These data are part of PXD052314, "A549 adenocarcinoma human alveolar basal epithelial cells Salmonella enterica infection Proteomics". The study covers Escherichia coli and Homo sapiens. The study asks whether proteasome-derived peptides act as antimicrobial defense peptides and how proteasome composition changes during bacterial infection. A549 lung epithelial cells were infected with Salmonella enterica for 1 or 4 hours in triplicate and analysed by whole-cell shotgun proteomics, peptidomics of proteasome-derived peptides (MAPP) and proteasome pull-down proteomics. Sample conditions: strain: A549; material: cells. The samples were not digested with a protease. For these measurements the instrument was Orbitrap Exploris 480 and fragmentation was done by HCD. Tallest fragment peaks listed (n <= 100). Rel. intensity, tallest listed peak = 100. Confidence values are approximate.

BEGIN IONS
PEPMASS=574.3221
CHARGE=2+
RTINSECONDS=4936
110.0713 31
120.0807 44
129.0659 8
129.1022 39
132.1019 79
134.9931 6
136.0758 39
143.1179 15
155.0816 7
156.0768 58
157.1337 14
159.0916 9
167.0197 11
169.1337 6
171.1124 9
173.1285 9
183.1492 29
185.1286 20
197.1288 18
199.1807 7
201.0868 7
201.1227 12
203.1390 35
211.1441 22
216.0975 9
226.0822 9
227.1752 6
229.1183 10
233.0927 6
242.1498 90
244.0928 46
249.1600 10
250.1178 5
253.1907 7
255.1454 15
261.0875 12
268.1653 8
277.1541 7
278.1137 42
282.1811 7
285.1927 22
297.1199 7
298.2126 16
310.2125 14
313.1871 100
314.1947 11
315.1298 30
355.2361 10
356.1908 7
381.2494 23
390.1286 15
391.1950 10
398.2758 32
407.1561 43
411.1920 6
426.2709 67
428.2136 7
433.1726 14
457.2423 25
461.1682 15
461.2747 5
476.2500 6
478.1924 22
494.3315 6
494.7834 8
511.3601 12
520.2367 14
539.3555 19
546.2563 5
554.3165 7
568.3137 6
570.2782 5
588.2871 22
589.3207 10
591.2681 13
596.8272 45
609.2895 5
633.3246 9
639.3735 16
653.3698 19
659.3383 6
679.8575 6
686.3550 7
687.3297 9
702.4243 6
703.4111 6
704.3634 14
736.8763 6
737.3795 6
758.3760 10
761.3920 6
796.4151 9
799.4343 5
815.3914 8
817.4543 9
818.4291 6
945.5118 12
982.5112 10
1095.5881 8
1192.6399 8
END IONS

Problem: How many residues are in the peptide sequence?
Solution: 11 amino acid residues.

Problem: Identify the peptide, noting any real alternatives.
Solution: GALALIYNEAL
Assignment confidence: 99%

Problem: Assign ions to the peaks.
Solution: b2 = 129.0659 | y1 = 132.1019 | immonium Y = 136.0758 | y2-H2O = 185.1286 | y2 = 203.1390 | b3 = 242.1498 | a4 = 285.1927 | int. NEA-H2O = 297.1199 | int. LAL = 298.2126 | b4 = 313.1871 | int. NEA = 315.1298 | int. IYN = 391.1950 | a5 = 398.2758 | int. YNE = 407.1561 | b5 = 426.2709 | y4-H2O = 428.2136 | int. ALIY = 461.2747 | int. YNEA = 478.1924 | a6 = 511.3601 | int. IYNE = 520.2367 | b6 = 539.3555 | y5 = 609.2895 | b7 = 702.4243 | y6-H2O = 704.3634 | b8-NH3 = 799.4343 | y7-NH3 = 818.4291 | b9 = 945.5118

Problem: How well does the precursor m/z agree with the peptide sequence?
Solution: The mass error is +1.0 ppm, as the calculated m/z is 574.3215.

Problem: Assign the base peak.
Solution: The peak at m/z 313.1871 is b4: the first 4 residues (GALA), charge 1+.

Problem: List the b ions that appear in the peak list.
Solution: b2, b3, b4, b5, b6, b7 and b9.

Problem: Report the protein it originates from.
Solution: Protein S100-A6 (S100A6, P06703, Homo sapiens), residues 78 to 88.